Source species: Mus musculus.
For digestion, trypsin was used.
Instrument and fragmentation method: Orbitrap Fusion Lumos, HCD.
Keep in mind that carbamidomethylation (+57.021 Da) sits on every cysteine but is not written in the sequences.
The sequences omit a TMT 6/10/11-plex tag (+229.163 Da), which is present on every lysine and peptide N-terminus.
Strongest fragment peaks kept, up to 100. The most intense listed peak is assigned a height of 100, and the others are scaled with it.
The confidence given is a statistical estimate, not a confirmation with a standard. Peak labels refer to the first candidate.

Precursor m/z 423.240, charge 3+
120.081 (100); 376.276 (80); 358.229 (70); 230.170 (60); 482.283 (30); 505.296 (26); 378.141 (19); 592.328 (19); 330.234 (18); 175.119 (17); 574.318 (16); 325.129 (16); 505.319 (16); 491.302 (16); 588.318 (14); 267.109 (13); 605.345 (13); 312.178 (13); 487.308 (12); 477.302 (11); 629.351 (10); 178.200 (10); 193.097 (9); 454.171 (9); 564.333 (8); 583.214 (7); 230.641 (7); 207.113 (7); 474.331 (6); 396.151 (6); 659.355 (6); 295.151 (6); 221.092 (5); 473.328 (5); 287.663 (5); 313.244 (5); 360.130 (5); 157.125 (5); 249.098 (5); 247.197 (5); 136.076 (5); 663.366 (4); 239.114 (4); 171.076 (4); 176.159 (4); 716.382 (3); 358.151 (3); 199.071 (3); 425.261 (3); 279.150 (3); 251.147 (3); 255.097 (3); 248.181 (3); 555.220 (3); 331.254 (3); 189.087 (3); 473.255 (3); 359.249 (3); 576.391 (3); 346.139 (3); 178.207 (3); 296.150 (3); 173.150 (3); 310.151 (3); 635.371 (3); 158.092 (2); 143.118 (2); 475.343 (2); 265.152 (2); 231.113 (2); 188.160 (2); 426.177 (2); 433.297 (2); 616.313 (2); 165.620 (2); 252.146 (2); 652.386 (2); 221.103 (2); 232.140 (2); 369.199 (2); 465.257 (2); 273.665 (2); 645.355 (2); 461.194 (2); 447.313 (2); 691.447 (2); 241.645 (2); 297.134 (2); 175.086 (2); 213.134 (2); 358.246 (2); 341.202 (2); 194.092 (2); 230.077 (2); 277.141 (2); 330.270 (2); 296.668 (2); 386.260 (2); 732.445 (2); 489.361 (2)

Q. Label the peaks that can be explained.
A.
376.276 y1
491.302 y2
605.345 y3
358.229 b1
505.296 b2
592.328 b3
663.366 b4
359.249 y1-NH3
588.318 y3-NH3
659.355 y4-NH3
574.318 b3-H2O
645.355 b4-H2O
330.234 a1
477.302 a2
564.333 a3
635.371 a4
230.077 internal ND
120.081 immonium F
230.170 cleaved tag

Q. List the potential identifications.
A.
#1 QFSANDK [99%]